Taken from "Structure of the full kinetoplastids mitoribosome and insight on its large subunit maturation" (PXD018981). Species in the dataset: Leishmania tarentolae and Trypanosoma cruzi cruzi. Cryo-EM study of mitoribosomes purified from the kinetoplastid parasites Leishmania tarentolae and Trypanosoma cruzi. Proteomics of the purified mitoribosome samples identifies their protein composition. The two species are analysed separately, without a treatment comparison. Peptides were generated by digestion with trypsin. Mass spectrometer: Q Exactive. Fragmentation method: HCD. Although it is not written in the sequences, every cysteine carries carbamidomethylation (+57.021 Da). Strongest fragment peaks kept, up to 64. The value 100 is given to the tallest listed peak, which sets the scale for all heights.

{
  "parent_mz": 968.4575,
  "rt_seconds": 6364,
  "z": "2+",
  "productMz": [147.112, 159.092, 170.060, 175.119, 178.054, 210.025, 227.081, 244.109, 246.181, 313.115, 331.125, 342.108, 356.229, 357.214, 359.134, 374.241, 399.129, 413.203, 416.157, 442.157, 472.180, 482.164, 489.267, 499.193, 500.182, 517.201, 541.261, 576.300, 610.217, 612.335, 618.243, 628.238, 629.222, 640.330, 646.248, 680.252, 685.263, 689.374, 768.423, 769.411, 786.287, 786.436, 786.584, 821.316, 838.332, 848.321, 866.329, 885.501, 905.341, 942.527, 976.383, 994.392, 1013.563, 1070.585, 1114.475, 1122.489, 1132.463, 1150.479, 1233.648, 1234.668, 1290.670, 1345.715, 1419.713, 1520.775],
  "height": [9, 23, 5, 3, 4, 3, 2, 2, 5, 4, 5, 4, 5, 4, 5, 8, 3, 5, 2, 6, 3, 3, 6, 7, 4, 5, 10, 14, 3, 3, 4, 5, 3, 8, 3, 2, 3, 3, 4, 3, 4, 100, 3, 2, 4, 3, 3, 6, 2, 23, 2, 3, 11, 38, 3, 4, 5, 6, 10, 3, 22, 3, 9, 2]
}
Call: WGN(deam)GTEGYGAGVPLSDQVK - 99%
Modified residues: deamidation on N3
Formula: C85H126N22O30
Mass error: -0.3 ppm
Intensity explained: 86%
Bonds covered: 16 of 18
Taxon: Leishmania tarentolae
Order not shown by the fragments: W1-G2, P13-L14
Peaks accounted for: y(1) 147.11; y(2) 246.18; y(3) 374.24; y(4) 489.27; y(5) 576.30; y(7) 786.44; y(8) 885.50; y(9) 942.53; y(10) 1013.56; y(11) 1070.59; y(12) 1233.65; y(13) 1290.67; y(14) 1419.71; b(2) 244.11; b(3) 359.13; b(4) 416.16; b(5) 517.20; b(6) 646.25; b(8) 866.33; b(10) 994.39; b(12) 1150.48; y(3)-18 356.23; y(3)-17 357.21; y(7)-18 768.42; y(7)-17 769.41; b(3)-17 342.11; b(4)-17 399.13; b(5)-18 499.19; b(5)-17 500.18; b(6)-18 628.24; b(6)-17 629.22; b(7)-18 685.26; b(8)-18 848.32; b(9)-18 905.34; b(10)-18 976.38; b(12)-18 1132.46; a(8) 838.33; a(12) 1122.49; SDQ-18 internal 313.12; SDQ internal 331.13; PLSD internal 413.20; PLSDQ internal 541.26; PLSDQV internal 640.33; imm(W) 159.09